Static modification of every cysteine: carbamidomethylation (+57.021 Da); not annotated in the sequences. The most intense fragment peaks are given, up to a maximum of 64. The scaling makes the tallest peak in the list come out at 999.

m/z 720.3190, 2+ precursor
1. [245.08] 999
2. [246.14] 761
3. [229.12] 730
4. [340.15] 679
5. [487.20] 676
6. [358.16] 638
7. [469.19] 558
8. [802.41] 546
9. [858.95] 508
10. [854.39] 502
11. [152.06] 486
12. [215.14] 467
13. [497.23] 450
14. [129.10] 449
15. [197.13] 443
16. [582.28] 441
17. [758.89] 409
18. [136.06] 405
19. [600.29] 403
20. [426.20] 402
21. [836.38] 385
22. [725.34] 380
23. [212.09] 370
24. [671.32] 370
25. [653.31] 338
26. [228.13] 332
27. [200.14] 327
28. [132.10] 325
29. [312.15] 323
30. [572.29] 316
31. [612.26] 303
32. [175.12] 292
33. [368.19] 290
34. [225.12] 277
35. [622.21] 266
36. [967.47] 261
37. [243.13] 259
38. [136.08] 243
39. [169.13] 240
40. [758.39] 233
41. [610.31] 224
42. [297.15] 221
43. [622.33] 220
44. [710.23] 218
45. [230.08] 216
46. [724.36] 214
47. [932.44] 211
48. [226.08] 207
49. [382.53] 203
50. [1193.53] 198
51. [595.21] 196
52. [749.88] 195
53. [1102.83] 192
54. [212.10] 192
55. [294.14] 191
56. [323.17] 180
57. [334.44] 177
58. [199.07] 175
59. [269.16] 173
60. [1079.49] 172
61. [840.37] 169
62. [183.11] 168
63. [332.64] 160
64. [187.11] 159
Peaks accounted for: 132.10 y1 | 246.14 y2 | 243.13 b2 | 358.16 b3 | 487.20 b4 | 600.29 b5 | 671.32 b6 | 228.13 y2-H2O | 229.12 y2-NH3 | 225.12 b2-H2O | 340.15 b3-H2O | 469.19 b4-H2O | 582.28 b5-H2O | 653.31 b6-H2O | 854.39 b8-H3PO4 | 967.47 b9-H3PO4 | 215.14 a2 | 572.29 a5
Candidate: ELDEIANS[Phospho]LENL
Conf.: 0.99
Mods: phosphorylation on S8; Mass error: +0.4 ppm; Precursor neutral mass: 1438.623 Da; Residues whose order the peaks leave open: E1-L2, N7-E10

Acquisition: Species listed for the study: Saccharomyces cerevisiae and Homo sapiens. The sample: extract: phosphopeptides (Fe(III)-IMAC enrichment). Acquired on Orbitrap Fusion Lumos.